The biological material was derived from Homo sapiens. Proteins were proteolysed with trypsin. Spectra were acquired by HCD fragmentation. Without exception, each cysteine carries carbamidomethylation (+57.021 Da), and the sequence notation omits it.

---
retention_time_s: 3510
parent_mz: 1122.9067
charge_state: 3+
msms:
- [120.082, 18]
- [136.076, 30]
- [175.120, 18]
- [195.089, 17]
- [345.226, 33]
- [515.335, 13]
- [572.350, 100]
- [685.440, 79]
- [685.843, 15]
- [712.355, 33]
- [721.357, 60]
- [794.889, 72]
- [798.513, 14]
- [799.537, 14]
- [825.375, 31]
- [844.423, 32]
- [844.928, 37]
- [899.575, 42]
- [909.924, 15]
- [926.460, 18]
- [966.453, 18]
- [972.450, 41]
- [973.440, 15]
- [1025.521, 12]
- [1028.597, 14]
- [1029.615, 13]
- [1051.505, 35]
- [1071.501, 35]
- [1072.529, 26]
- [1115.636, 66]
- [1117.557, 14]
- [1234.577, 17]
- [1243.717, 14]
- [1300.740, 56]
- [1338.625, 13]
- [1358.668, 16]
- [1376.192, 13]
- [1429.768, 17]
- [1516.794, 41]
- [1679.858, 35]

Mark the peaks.
y1+ 175.120 | y3+ 345.226 | y5+ 515.335 | y6+ 572.350 | y7+ 685.440 | y8+ 798.513 | y9+ 899.575 | y10+ 1028.597 | y11+ 1115.636 | y12+ 1243.717 | y13+ 1300.740 | y14+ 1429.768 | y15+ 1516.794 | y16+ 1679.858 | b12++ 685.843 | b13++ 721.357 | b14++ 794.889 | b15++ 844.423 | b22++ 1234.577 | b13-H2O++ 712.355 | GH internal 195.089 | F immonium 120.082 | Y immonium 136.076 | b15++ isotope 844.928

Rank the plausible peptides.
AFLERGHTEIDTAFVYSEGQSETILGGLGLR
Conf.: secure, 99%
Other candidates: none found

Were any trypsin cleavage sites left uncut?
Number missed: 1, directly after R5.